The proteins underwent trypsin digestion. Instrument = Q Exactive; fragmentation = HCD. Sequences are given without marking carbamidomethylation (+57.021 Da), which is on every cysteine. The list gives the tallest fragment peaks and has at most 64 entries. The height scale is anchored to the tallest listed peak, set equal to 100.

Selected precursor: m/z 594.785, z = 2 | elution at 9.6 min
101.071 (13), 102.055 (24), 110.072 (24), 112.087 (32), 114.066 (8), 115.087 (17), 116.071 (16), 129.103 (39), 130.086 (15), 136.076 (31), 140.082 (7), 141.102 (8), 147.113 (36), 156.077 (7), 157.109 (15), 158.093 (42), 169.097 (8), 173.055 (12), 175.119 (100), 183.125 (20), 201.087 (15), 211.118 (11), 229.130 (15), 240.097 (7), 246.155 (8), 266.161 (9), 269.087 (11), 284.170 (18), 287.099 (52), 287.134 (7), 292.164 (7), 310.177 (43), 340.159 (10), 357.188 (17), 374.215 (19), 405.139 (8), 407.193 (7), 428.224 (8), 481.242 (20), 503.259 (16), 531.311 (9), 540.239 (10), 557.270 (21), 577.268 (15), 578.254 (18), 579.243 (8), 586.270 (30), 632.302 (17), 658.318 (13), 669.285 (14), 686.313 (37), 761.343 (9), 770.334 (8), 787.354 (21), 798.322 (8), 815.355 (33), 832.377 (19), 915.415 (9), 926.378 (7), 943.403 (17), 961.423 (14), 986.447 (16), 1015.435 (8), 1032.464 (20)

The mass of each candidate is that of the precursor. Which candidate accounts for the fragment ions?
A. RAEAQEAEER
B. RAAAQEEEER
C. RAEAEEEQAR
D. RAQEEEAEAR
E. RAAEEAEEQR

RAEAEEEQAR, choice C.

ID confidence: 99%
Peaks accounted for: 101.071 = imm(Q); 102.055 = imm(E); 112.087 = imm(R-NH3); 157.109 = y1-H2O; 158.093 = y1-NH3; 175.119 = y1; 201.087 = internal-AE; 211.118 = b2-NH3; 229.130 = y2-NH3; 246.155 = y2; 340.159 = b3-NH3; 357.188 = b3; 374.215 = y3; 428.224 = b4; 503.259 = y4; 540.239 = b5-NH3; 557.270 = b5; 586.270 = precursor-NH3^2; 632.302 = y5; 658.318 = a6; 669.285 = b6-NH3; 686.313 = b6; 761.343 = y6; 787.354 = a7; 798.322 = b7-NH3; 815.355 = b7; 832.377 = y7; 915.415 = a8; 926.378 = b8-NH3; 943.403 = b8; 961.423 = y8; 1015.435 = y9-NH3; 1032.464 = y9